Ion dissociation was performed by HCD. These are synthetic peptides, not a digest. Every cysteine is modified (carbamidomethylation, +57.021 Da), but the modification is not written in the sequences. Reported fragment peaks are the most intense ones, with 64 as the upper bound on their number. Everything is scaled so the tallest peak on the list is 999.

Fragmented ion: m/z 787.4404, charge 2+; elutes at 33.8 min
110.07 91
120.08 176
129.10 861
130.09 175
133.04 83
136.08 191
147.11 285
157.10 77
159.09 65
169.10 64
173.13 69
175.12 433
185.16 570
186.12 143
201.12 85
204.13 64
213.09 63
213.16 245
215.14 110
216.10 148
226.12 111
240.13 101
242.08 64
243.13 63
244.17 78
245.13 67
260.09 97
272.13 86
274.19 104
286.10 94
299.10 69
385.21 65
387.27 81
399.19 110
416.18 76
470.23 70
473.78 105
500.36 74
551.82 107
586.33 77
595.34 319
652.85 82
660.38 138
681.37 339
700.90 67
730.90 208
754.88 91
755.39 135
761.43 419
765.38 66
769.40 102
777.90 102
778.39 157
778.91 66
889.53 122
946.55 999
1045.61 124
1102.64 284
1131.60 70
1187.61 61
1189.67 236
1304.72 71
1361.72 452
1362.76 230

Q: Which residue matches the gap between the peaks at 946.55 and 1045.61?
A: Taking the difference yields 99.06, in agreement with valine (V), residue mass 99.07.

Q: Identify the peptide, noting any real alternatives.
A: LVGDSGVGKTCLLVR
Match probability: 99%

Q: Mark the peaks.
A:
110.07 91 ?
120.08 176 ?
129.10 861 VG-CO internal
130.09 175 ?
133.04 83 imm C(cam)
136.08 191 ?
147.11 285 ?
157.10 77 VG internal
159.09 65 ?
169.10 64 ?
173.13 69 ?
175.12 433 y(1)+
185.16 570 a(2)+
186.12 143 GK internal
201.12 85 ?
204.13 64 ?
213.09 63 ?
213.16 245 b(2)+
215.14 110 ?
216.10 148 ?
226.12 111 ?
240.13 101 ?
242.08 64 GDS-H2O internal
243.13 63 ?
244.17 78 ?
245.13 67 ?
260.09 97 GDS internal
272.13 86 VGD internal
274.19 104 y(2)+
286.10 94 ?
299.10 69 ?
385.21 65 b(4)+
387.27 81 y(3)+
399.19 110 ?
416.18 76 ?
470.23 70 ?
473.78 105 y(8)++
500.36 74 y(4)+
551.82 107 y(10)++
586.33 77 y(11)-H2O++
595.34 319 y(11)++
652.85 82 y(12)++
660.38 138 y(5)+
681.37 339 y(13)++
700.90 67 ?
730.90 208 y(14)++
754.88 91 ?
755.39 135 ?
761.43 419 y(6)+
765.38 66 ?
769.40 102 ?
777.90 102 ?
778.39 157 ?
778.91 66 precursor-NH3++
889.53 122 y(7)+
946.55 999 y(8)+
1045.61 124 y(9)+
1102.64 284 y(10)+
1131.60 70 ?
1187.61 61 b(12)+
1189.67 236 y(11)+
1304.72 71 y(12)+
1361.72 452 y(13)+
1362.76 230 ?